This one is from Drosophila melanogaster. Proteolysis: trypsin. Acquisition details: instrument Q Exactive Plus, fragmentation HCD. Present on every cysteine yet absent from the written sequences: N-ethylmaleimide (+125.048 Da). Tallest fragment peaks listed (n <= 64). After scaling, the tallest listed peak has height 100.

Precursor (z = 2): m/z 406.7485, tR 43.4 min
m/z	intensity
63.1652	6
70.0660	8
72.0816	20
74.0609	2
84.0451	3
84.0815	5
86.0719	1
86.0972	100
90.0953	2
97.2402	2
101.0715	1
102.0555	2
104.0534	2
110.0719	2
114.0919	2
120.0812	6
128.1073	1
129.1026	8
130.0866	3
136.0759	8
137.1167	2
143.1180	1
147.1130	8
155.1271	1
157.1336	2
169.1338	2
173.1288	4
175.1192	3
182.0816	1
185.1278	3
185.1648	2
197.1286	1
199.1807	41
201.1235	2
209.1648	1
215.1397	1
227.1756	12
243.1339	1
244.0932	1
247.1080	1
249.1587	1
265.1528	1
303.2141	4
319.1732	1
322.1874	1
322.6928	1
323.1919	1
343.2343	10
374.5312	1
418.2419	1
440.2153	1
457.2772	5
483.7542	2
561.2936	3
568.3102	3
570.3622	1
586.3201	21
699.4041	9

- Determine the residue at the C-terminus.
  Lysine (K).

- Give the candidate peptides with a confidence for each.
  * LLENPVK (secure, 99%)

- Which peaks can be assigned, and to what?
  147.1130 -> y1 | 343.2343 -> y3 | 457.2772 -> y4 | 586.3201 -> y5 | 699.4041 -> y6 | 227.1756 -> b2 | 129.1026 -> y1-H2O | 130.0866 -> y1-NH3 | 568.3102 -> y5-H2O | 209.1648 -> b2-H2O | 199.1807 -> a2 | 169.1338 -> PV-CO internal | 197.1286 -> PV internal | 215.1397 -> LE-CO internal | 243.1339 -> LE internal | 244.0932 -> EN internal | 440.2153 -> ENPV internal | 70.0660 -> Imm-P | 72.0816 -> Imm-V | 84.0451 -> Imm-E-H2O | 84.0815 -> Imm-K-NH3 | 86.0972 -> Imm-L/I | 102.0555 -> Imm-E

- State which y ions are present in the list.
  y1, y3, y4, y5 and y6.